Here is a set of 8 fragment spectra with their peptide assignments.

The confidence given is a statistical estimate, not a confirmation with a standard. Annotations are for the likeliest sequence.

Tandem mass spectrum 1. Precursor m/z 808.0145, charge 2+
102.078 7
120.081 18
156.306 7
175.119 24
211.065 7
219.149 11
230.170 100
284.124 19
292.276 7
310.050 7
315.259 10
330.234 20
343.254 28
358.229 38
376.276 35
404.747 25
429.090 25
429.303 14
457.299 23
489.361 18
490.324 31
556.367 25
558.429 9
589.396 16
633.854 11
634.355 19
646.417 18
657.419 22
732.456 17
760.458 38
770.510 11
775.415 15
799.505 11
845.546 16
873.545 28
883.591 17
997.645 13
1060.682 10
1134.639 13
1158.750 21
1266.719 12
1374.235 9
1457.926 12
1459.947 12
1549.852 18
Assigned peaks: 230.17 tag ion | 330.23 a1+ | 358.23 b1+ | 376.28 y1+ | 429.30 a2+ | 457.30 b2+ | 489.36 y2+ | 556.37 b3+ | 657.42 b4+ | 732.46 y4+ | 770.51 b5+ | 799.51 parent-NH3++ | 845.55 y5+ | 883.59 b6+ | 997.65 b7+ | 1158.75 y8+
Proposed sequence: [TMT6plex]-QVVTLLNELK[TMT6plex] [very strong, 99%]
Modifications: a TMT 6/10/11-plex tag on the N-terminus and a TMT 6/10/11-plex tag on K10 | Precursor error: +1.4 ppm

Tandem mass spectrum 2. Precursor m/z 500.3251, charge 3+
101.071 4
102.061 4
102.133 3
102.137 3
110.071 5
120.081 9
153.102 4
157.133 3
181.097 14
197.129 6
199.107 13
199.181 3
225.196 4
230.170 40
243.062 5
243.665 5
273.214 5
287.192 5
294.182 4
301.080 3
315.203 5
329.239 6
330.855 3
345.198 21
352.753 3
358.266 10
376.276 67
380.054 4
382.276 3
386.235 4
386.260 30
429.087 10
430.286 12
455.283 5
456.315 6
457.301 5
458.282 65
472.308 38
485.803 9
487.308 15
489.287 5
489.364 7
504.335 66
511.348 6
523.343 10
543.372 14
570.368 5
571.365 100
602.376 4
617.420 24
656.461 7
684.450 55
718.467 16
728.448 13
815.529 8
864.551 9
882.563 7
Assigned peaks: 101.07 imm Q | 181.10 int. PT-H2O | 199.11 int. PT | 230.17 tag ion | 345.20 b1+ | 358.27 y1-H2O+ | 376.28 y1+ | 430.29 a2+ | 458.28 b2+ | 487.31 y2-NH3+ | 504.34 y2+ | 543.37 a3+ | 571.37 b3+ | 617.42 y3+ | 684.45 b4+ | 718.47 y4+
Proposed sequence: [TMT6plex]-DLILPTIQK[TMT6plex] [very strong, 99%]
Modifications: a TMT 6/10/11-plex tag on the N-terminus and a TMT 6/10/11-plex tag on K9 | Precursor error: -0.1 ppm | From protein: Stalled ribosome sensor GCN1 (Gcn1, F1LRI5) | Organism: Rattus norvegicus

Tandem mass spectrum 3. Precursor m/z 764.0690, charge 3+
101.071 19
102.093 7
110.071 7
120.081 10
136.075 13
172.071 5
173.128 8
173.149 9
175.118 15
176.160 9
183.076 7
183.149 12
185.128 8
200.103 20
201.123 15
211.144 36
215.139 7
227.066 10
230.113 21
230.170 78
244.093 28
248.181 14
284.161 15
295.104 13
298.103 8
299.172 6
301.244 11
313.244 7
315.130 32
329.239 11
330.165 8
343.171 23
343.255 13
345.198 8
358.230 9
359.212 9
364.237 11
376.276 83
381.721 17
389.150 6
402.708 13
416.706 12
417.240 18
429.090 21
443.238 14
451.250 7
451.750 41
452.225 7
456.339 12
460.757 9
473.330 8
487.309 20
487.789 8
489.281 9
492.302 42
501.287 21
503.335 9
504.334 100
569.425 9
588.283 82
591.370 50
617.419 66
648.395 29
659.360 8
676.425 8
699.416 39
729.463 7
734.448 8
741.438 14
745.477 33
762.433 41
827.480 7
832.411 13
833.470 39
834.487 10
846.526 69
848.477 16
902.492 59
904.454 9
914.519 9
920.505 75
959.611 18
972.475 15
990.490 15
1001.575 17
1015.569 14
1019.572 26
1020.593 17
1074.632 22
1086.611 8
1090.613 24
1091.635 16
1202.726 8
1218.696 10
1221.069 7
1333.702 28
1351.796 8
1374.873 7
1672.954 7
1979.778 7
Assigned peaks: 101.07 imm Q | 120.08 imm F | 175.12 y1+ | 230.17 tag ion | 345.20 b1+ | 489.28 y5+ | 588.28 b3+ | 699.42 y7+ | 827.48 y8+ | 832.41 b5+ | 914.52 y9+ | 972.48 b7-H2O+ | 990.49 b7+ | 1015.57 y10+ | 1086.61 y11+
Proposed sequence: [TMT6plex]-DENPFASLTATSQPIATAAR [strong, 90%]
Modifications: a TMT 6/10/11-plex tag on the N-terminus | Precursor error: +2.1 ppm

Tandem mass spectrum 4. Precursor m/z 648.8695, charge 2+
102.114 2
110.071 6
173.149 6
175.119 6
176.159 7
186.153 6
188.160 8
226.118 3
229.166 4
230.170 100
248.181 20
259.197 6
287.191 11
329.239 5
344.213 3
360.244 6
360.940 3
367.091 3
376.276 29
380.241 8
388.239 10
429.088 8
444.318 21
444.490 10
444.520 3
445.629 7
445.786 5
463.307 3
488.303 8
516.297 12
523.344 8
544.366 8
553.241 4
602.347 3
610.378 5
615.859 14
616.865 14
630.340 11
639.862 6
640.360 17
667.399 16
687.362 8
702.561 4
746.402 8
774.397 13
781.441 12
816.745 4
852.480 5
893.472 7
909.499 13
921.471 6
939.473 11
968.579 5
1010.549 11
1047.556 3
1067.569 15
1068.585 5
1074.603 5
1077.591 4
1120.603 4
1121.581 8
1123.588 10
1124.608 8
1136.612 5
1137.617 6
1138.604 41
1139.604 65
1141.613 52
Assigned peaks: 230.17 tag ion | 259.20 a1+ | 287.19 b1+ | 360.24 a2+ | 376.28 y1+ | 388.24 b2+ | 488.30 a4+ | 516.30 b4+ | 523.34 y2+ | 602.35 a5+ | 610.38 y3+ | 630.34 b5+ | 639.86 parent-H2O++ | 640.36 parent-NH3++ | 667.40 y4+ | 687.36 b6+ | 746.40 a7+ | 774.40 b7+ | 781.44 y5+ | 852.48 y6+ | 893.47 a8+ | 909.50 y7+ | 921.47 b8+ | 1010.55 y8+
Proposed sequence: [TMT6plex]-GTGANGSFK[TMT6plex] [very strong, 99%]
Modifications: a TMT 6/10/11-plex tag on the N-terminus and a TMT 6/10/11-plex tag on K9 | Precursor error: +0.4 ppm | From protein: H1.10 linker histone (H1f10, D3ZIX4) | Organism: Rattus norvegicus

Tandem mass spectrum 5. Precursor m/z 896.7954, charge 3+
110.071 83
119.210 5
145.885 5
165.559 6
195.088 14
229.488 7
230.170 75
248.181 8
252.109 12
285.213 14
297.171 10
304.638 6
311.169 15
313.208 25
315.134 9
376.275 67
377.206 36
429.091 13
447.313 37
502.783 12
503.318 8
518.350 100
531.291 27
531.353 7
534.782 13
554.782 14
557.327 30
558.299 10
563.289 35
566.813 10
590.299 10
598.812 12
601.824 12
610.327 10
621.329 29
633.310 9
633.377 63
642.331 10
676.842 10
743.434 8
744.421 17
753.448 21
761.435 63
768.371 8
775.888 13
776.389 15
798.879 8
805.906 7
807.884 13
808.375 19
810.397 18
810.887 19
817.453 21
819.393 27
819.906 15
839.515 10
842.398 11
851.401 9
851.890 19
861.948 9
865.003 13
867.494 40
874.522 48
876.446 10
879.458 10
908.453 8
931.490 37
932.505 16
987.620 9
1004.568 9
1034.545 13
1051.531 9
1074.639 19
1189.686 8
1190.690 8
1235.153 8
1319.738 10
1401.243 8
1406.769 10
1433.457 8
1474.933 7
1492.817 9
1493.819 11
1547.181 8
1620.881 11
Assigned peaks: 110.07 imm H | 195.09 int. HG | 230.17 tag ion | 252.11 int. NH | 376.28 y1+ | 377.21 b1+ | 447.31 y2+ | 518.35 y3+ | 534.78 b7++ | 554.78 b8-NH3++ | 557.33 b3-CH4SO+ | 563.29 b8++ | 590.30 b9-NH3++ | 598.81 b9++ | 621.33 b3+ | 633.31 b10-H2O++ | 633.38 y4+ | 642.33 b10++ | 676.84 b11-H2O++ | 743.43 y5-H2O+ | 744.42 y5-NH3+ | 753.45 b5-CH4SO+ | 761.44 y5+ | 798.88 b13-H2O++ | 807.88 b13++ | 817.45 b5+ | 842.40 b14-H2O++ | 851.40 b14++ | 867.49 b6-CH4SO+ | 874.52 y6+ | 879.46 y15++ | 931.49 b6+ | 987.62 y7+ | 1034.55 y18++ | 1051.53 b7-NH3+ | 1074.64 y8+ | 1189.69 y9+ | 1190.69 y9+ 13C
Proposed sequence: [TMT6plex]-M[Oxidation]PFPVNHGASSEDSLLQDAAK[TMT6plex] [very strong, 99%]
Modifications: a TMT 6/10/11-plex tag on the N-terminus, oxidation on M1 and a TMT 6/10/11-plex tag on K21 | Precursor error: +0.5 ppm | From protein: Ubiquitin carboxyl-terminal hydrolase isozyme L1 (Uchl1, Q00981) | Organism: Rattus norvegicus

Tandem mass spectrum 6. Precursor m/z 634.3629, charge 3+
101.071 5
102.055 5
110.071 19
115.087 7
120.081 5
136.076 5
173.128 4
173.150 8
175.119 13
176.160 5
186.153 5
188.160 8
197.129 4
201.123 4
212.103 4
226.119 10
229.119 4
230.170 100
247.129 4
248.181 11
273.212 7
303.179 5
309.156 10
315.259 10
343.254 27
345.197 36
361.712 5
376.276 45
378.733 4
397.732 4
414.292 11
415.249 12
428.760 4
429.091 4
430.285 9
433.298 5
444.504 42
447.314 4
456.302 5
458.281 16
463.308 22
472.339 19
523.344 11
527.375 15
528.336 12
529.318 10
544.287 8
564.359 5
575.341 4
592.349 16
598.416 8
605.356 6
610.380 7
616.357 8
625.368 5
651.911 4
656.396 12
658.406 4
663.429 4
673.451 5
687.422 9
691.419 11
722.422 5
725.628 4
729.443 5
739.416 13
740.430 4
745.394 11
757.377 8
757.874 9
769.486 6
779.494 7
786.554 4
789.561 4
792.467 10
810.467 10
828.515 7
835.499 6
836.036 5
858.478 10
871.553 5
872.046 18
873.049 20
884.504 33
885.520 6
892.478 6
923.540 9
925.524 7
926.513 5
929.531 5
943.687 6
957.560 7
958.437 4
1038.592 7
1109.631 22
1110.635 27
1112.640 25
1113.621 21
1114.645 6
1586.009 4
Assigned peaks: 101.07 imm Q | 102.06 imm E | 230.17 tag ion | 376.28 y1+ | 415.25 b2+ | 463.31 y2+ | 528.34 b3+ | 592.35 y3+ | 656.40 b4+ | 691.42 y4+ | 769.49 b5+ | 792.47 y5+ | 884.50 b6+ | 1109.63 b8+ | 1110.64 b8+ 13C
Proposed sequence: [TMT6plex]-GQIQLDPQTVESK[TMT6plex] [very strong, 99%]
Modifications: a TMT 6/10/11-plex tag on the N-terminus and a TMT 6/10/11-plex tag on K13 | Precursor error: -0.1 ppm | From protein: Active breakpoint cluster region-related protein (Abr, A0A0G2JTR4) | Organism: Rattus norvegicus

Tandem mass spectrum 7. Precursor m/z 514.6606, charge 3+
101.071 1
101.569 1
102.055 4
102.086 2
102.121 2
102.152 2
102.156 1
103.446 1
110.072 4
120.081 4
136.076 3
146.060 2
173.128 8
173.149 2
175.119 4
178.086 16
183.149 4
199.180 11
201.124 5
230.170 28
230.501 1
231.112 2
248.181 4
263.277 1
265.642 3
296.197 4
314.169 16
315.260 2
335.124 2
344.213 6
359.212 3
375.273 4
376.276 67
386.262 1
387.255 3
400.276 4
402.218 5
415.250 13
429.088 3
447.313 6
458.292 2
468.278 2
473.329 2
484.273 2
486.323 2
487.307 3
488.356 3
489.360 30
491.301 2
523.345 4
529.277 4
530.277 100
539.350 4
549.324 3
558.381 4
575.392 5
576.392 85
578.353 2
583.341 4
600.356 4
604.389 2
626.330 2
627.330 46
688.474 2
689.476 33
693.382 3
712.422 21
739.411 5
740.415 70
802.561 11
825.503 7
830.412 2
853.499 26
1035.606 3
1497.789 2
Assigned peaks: 173.13 int. IS-CO | 201.12 int. IS | 230.17 tag ion | 344.21 b1+ | 376.28 y1+ | 387.26 a2+ | 415.25 b2+ | 489.36 y2+ | 530.28 b3+ | 558.38 y3-H2O+ | 576.39 y3+ | 627.33 b4+ | 689.48 y4+ | 712.42 a5+ | 740.42 b5+ | 802.56 y5+ | 825.50 a6+ | 853.50 b6+ | 1035.61 b8-H2O+
Proposed sequence: [TMT6plex]-NADPILISLK[TMT6plex] [very strong, 99%]
Modifications: a TMT 6/10/11-plex tag on the N-terminus and a TMT 6/10/11-plex tag on K10 | Precursor error: +0.4 ppm | From protein: Coronin (Coro1c, A6J220) | Organism: Rattus norvegicus

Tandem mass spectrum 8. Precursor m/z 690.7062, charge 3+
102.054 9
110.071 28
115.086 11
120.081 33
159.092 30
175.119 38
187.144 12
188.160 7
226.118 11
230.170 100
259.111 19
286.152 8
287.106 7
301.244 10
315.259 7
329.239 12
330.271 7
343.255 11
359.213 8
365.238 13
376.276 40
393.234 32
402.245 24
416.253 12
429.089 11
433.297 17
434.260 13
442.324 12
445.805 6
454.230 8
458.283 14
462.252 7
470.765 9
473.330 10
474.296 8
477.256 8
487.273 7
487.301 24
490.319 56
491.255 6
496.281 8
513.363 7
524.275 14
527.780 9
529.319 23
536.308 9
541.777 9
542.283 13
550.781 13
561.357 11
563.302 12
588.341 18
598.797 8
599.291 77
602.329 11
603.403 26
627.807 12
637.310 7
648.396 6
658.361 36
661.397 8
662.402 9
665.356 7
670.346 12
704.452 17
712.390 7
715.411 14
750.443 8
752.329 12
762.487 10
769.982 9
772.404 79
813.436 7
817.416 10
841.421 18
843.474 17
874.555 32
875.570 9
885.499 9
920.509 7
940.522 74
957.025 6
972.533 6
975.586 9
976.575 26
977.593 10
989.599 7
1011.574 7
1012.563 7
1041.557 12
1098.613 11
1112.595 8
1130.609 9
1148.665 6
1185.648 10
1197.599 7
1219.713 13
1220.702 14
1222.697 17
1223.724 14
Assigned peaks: 102.05 imm E | 175.12 y1+ | 230.17 tag ion | 315.26 a1+ | 343.26 b1+ | 454.23 int. PQLD | 458.28 b2+ | 462.25 y8-NH3++ | 470.77 y8++ | 487.30 y4+ | 529.32 b3+ | 602.33 y5+ | 658.36 b4+ | 715.41 y6+ | 772.40 b5+ | 843.47 y7+ | 885.50 b6+ | 940.52 y8+ | 972.53 b7+ | 1011.57 y9+ | 1041.56 b8-H2O+ | 1112.60 b9-H2O+
Proposed sequence: [TMT6plex]-IDAENLSSAPQLDQALR [very strong, 99%]
Modifications: a TMT 6/10/11-plex tag on the N-terminus | Precursor error: +0.6 ppm | From protein: Epithelial splicing regulatory protein 1 (Esrp1, B2RYD2) | Organism: Rattus norvegicus

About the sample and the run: This one is from Rattus norvegicus. Protease: trypsin. Instrument for these spectra: LTQ Orbitrap Elite.